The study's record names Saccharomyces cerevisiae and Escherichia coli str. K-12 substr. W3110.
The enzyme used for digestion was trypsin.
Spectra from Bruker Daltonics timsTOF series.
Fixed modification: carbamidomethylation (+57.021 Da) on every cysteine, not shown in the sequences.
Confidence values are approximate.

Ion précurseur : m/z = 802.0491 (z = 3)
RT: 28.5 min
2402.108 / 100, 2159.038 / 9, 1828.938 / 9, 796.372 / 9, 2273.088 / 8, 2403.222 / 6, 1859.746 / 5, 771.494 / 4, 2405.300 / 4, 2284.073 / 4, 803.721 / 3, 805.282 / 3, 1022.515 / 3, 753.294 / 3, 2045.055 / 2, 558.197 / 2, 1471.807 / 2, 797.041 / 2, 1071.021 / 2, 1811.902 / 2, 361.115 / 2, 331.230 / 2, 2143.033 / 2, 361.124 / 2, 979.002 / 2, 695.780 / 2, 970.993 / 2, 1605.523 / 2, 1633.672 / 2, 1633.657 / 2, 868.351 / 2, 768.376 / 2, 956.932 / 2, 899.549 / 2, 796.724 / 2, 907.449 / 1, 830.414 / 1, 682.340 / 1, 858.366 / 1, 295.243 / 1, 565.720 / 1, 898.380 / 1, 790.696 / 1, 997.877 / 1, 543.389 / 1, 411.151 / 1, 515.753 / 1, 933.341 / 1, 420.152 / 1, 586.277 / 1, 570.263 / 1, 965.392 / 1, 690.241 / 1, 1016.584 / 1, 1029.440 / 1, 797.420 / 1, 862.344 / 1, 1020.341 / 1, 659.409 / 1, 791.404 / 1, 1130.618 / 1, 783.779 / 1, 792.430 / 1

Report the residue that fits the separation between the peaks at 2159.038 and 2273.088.
Difference 114.050, in line with asparagine (N) (residue mass 114.043).

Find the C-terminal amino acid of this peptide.
Lysine, written K.

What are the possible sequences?
MNDSQNDQSKQNDQIDVLLAK
Assignment confidence: 99%

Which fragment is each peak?
* 331.230 = y3
* 361.115 = b3
* 543.389 = y5
* 558.197 = b5-H2O
* 565.720 = b10-H2O 2+
* 690.241 = b6
* 695.780 = b12 2+
* 753.294 = b13 2+
* 771.494 = y7
* 796.372 = parent-NH3 3+
* 805.282 = b7
* 899.549 = y8
* 933.341 = b8
* 979.002 = y17 2+
* 1022.515 = y18 2+
* 1071.021 = y19-H2O 2+
* 1471.807 = y13
* 1633.657 = b14
* 1811.902 = y16-NH3
* 1828.938 = y16
* 2159.038 = y19
* 2273.088 = y20